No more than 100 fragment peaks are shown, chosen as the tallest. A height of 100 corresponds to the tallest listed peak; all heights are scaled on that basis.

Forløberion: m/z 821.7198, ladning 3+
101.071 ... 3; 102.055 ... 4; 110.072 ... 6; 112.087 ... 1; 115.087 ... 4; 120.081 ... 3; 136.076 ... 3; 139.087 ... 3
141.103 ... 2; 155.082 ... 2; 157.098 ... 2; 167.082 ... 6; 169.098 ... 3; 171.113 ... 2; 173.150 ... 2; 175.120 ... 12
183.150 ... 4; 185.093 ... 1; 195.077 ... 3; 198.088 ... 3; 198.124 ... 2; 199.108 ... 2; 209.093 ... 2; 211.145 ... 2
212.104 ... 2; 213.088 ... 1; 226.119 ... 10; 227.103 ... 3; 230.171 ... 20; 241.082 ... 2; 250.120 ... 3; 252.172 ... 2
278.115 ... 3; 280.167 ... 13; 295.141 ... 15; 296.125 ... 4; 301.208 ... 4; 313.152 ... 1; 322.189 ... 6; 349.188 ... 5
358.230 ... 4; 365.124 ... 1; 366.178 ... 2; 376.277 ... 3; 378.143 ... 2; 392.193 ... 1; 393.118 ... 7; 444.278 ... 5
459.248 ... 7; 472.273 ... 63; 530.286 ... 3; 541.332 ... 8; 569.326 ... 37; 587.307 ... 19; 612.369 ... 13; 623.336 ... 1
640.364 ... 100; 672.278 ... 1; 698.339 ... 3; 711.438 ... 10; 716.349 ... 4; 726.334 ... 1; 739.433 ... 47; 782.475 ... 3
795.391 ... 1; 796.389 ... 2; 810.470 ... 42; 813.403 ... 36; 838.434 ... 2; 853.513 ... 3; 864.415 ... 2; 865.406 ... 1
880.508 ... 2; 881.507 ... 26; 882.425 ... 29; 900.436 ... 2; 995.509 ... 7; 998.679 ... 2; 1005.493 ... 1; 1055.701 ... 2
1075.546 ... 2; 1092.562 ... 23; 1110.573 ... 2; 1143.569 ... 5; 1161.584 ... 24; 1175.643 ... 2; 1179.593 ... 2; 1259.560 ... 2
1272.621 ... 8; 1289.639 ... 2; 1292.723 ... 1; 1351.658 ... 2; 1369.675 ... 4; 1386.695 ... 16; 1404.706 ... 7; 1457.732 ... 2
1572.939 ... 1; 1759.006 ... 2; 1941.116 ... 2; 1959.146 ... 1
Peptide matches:
- (tmt)-AGNPAVAAPQS(ph)PLS(ph)PEGAHFR, 99%
Formula: C99[13C]4H162N29[15N]O36P2; Bond coverage: 15 of 20; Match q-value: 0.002
Fragment matches: y1+ 175.12; y2+ 322.19; y3+ 459.25; y4+ 530.29; y5+ 587.31; y6+ 716.35; y7+ 813.40; b1+ 301.21; b2+ 358.23; b3+ 472.27; b4+ 569.33; b5+ 640.36; b6+ 739.43; b7+ 810.47; b8+ 881.51; y6-H2O+ 698.34; y7-H2O+ 795.39; y8-H3PO4+ 882.43; y9-H3PO4+ 995.51; y10-H3PO4+ 1092.56; y11-H3PO4+ 1259.56; b5-NH3+ 623.34; b11-H3PO4+ 1175.64; a3+ 444.28; a4+ 541.33; a5+ 612.37; a6+ 711.44; a7+ 782.48; a8+ 853.51; internal-PA-CO 141.10; internal-PA 169.10; internal-AV 171.11; internal-PL-CO 183.15; internal-PQ-CO 198.12; internal-PE-CO 199.11; internal-PE-H2O 209.09; internal-PL 211.15; internal-NP 212.10; internal-PQ 226.12; internal-PE 227.10; internal-S(ph)PL 378.14; internal-PQS(ph) 393.12; imm(Q) 101.07; imm(E) 102.06; imm(H) 110.07; imm(R-NH3) 112.09; imm(F) 120.08; intact tag 230.17

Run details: The origin of the sample is Homo sapiens. The sample: strain: iPSC line with NKX2-1 GFP and SFTPC tdTomato reporters; material: iPSC-derived alveolar epithelial type 2 cells; genotype: doxycycline-inducible KRAS G12D in AAVS1; extract: phosphopeptide enrichment; tmt mix: doxycycline vs vehicle. The enzyme used for digestion was trypsin. Instrument for these spectra: Q Exactive HF-X. The peak lists were processed by MaxQuant, which moves fragments of known charge to their 1+ m/z.